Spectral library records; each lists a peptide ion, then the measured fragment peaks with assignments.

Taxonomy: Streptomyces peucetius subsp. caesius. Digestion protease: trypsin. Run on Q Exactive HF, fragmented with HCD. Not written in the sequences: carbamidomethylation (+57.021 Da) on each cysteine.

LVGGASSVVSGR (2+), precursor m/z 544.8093
876.453	999 y(10)
858.451	46 y(10)-H2O
838.425	45
830.435	139
819.433	74 y(9)
764.291	40
702.411	49
701.393	124
692.385	61
691.373	180 y(7)
604.342	119 y(6)
526.309	50
517.312	55 y(5)
503.285	71
502.283	71
501.279	58
495.134	44
418.240	97 y(4)
399.227	52
373.221	91
342.022	45
319.173	94 y(3)
301.530	63
301.494	83
300.156	175
285.152	49
270.183	47 b(3)
258.148	69
257.162	57
246.183	55
229.119	135
224.390	122
214.121	66 VGG internal
213.160	239 b(2)
213.125	60
201.124	165
186.126	65
185.165	959 a(2)
179.432	37
177.760	39
175.296	40
175.120	135 y(1)
159.077	146 AS internal
147.113	65
143.382	42
143.118	50
131.082	78 AS-CO internal
129.103	189
95.968	45
86.097	749 imm(L/I)
84.081	81
Confidence in the match: high, 99%

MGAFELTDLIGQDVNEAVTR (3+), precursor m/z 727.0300
1202.627	55
1201.607	94 y(11)
1088.532	939 y(10)
1071.509	228 y(10)-NH3
1070.525	62 y(10)-H2O
1054.485	35
1053.499	59
1031.509	218 y(9)
1014.491	70 y(9)-NH3
991.510	81
978.463	200 b(9)
960.450	133 b(9)-H2O
950.478	35
933.444	44
903.453	725 y(8)
886.428	82 y(8)-NH3
870.939	48
865.375	329 b(8)
847.370	149 b(8)-H2O
831.392	47
799.402	36
792.892	59
790.407	44
788.426	598 y(7)
783.488	47
771.394	42 y(7)-NH3
734.328	42
732.335	78 b(7)-H2O
716.331	36
700.323	87
689.358	999 y(6)
672.336	104 y(6)-NH3
661.346	43
649.302	127 b(6)
643.265	35
631.295	43 b(6)-H2O
606.277	46
604.281	81
575.316	291 y(5)
557.298	70
554.285	50
536.214	116 b(5)
529.224	37
520.261	41
518.263	72
508.227	41
507.256	74 y(9)-H2O^2
460.218	44
459.208	39 ELTD internal
446.273	568 y(4)
443.254	36 LTDL internal
443.194	72
415.258	42
414.199	126 IGQD internal
407.176	40 b(4)
405.178	73 GAFE internal
390.202	83 FEL internal
389.152	38
379.178	68 a(4)
377.183	37
375.237	200 y(3)
372.189	47
371.138	42
366.673	41
355.161	37
343.158	44 QDV internal
330.167	161 LTD internal
328.166	43
315.129	121 NEA internal
312.156	62 LTD-H2O internal
301.516	109
301.115	258 GQD internal
284.087	201
277.119	163 FE internal
276.166	341 y(2)
276.135	54 GAF internal
260.107	245 b(3)
259.140	98 y(2)-NH3
249.123	51 FE-CO internal
244.092	172 QD internal
229.117	40 DL internal
227.066	64
226.082	42
217.082	84 TD internal
216.098	44 QD-CO internal
215.139	37 LT internal
212.102	38
201.123	42 VT internal
199.181	71
199.144	43
197.129	50 LT-H2O internal
191.119	42
189.069	166 b(2)
187.107	103
186.087	231 GQ internal
175.119	317 y(1)
171.149	85
171.113	57 IG internal
169.061	121
158.093	74 y(1)-NH3
Confidence in the match: high, 99%